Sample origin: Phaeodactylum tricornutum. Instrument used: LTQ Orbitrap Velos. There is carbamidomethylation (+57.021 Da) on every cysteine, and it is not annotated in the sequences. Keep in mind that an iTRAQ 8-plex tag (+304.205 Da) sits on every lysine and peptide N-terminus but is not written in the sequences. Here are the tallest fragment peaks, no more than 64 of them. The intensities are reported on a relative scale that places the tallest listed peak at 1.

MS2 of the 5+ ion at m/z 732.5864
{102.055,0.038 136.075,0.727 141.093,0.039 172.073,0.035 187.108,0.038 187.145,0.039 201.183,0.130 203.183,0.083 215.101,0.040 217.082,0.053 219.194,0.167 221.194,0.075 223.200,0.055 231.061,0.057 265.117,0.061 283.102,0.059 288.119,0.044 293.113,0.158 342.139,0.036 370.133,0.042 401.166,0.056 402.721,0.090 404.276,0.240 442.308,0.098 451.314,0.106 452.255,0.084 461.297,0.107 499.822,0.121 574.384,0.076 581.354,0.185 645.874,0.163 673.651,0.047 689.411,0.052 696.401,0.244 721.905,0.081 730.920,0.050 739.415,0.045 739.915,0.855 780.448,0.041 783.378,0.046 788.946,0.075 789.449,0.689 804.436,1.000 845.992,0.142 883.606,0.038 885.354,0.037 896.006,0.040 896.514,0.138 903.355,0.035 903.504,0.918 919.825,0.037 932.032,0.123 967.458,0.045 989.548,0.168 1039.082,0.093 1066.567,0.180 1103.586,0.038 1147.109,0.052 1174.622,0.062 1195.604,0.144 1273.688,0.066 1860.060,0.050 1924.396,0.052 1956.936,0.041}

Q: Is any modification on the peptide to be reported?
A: None to report.

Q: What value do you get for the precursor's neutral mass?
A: Taking the proton mass 1.00728 off the m/z and then multiplying by 5 gives 3657.896 Da.

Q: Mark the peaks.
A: 451.314: y1; 883.606: y2; 442.308: y2++; 499.822: y3++; 581.354: y4++; 645.874: y5++; 696.401: y6++; 739.915: y7++; 789.449: y8++; 845.992: y9++; 896.514: y10++; 932.032: y11++; 989.548: y12++; 1039.082: y13++; 1103.586: y14++; 1147.109: y15++; 404.276: b1; 461.297: b2; 574.384: b3; 689.411: b4; 804.436: b5; 903.504: b6; 1066.567: b7; 1195.604: b8; 730.920: y7-H2O++; 780.448: y8-H2O++; 172.073: GN internal; 187.108: VS internal; 215.101: DV internal; 217.082: SE internal; 231.061: DD internal; 265.117: YE-CO internal; 288.119: DAT internal; 293.113: YE internal; 401.166: GLDD internal; 102.055: imm. E; 136.075: imm. Y

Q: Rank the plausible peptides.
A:
* VGLDDVYEGNSEVDATIVSTEYDKK, 99%

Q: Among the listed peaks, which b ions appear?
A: b1, b2, b3, b4, b5, b6, b7 and b8.

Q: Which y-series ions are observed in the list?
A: y1, y2, y3, y4, y5, y6, y7, y8, y9, y10, y11, y12, y13, y14 and y15.

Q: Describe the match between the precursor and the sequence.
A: The error is -2.0 ppm relative to the theoretical m/z of 732.5879.

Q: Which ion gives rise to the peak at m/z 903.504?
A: m/z 903.504 is identified as b6, representing the first 6 residues (VGLDDV), charge 1+.